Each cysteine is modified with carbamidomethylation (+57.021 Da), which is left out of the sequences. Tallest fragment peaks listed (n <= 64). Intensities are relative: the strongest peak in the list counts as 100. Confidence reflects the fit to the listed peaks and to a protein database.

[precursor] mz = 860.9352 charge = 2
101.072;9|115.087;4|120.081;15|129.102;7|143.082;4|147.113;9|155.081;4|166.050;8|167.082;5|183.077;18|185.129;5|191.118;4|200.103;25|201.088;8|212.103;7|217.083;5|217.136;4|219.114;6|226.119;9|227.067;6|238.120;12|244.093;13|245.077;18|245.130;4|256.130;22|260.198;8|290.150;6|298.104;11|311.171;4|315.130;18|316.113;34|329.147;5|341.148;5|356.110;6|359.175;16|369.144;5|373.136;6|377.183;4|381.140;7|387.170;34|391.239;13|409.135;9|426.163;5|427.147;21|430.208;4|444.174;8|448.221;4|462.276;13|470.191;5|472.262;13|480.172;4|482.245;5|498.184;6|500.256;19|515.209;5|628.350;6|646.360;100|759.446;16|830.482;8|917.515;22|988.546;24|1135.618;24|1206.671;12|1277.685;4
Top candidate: AQDEAAFASALPSAMLK (0.99)
Modifications: none
Molecular formula: C75H121N19O25S
Theoretical neutral mass: 1719.8502 Da
Share of listed intensity explained: 83%
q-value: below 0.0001
Source protein: P83100 family protein (HMPREF9195_00864, A0AA87NV34)
Position in protein: 424-440
Observed mass: 1719.856 Da
Stretches of unproven order: A1-Q2, P12-S13
Annotation:
147.113,y1
260.198,y2
391.239,y3
462.276,y4
646.360,y6
759.446,y7
830.482,y8
917.515,y9
988.546,y10
1135.618,y11
1206.671,y12
1277.685,y13
200.103,b2
315.130,b3
444.174,b4
515.209,b5
129.102,y1-H2O
628.350,y6-H2O
183.077,b2-NH3
298.104,b3-NH3
426.163,b4-H2O
427.147,b4-NH3
498.184,b5-NH3
115.087,internal AA-CO
143.082,internal AA
185.129,internal AL
191.118,internal AF-CO
201.088,internal EA
217.083,internal DE-CO
217.136,internal ML-CO
219.114,internal AF
227.067,internal DE-H2O
238.120,internal PSA-H2O
244.093,internal QD
245.077,internal DE
245.130,internal ML
256.130,internal PSA
290.150,internal AAF
316.113,internal DEA
373.136,internal QDE
377.183,internal AFAS
387.170,internal PSAM
500.256,internal PSAML
101.072,Imm-Q
120.081,Imm-F

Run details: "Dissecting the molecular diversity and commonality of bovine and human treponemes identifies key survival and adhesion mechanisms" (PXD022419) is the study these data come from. Sample conditions: material: cell pellet. The digestion used trypsin. Measured on Q Exactive.